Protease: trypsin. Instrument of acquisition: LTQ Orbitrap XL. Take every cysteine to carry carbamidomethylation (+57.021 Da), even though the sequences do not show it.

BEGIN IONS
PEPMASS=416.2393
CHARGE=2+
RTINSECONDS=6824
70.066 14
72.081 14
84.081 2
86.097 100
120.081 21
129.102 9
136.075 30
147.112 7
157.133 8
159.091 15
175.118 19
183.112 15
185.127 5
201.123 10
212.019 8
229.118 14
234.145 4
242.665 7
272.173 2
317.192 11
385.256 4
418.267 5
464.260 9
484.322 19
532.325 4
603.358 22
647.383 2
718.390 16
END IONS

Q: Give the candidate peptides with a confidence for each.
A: {"LDAFIPR": "very high, 99%"}

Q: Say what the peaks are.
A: y1 175.12; y2 272.17; y3 385.26; y4 532.33; y5 603.36; y6 718.39; b2 229.12; a2 201.12; imm. P 70.07; imm. L/I 86.10; imm. F 120.08

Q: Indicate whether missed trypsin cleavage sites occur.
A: None present.

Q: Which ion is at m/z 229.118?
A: The identity of the m/z 229.118 peak is b2: the first 2 residues (LD), charge 1+.

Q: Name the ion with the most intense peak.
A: The peak at m/z 86.097 is imm. L/I: the immonium ion of leucine or isoleucine.

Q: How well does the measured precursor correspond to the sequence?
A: The calculated m/z is 416.2398, so the error is -1.2 ppm.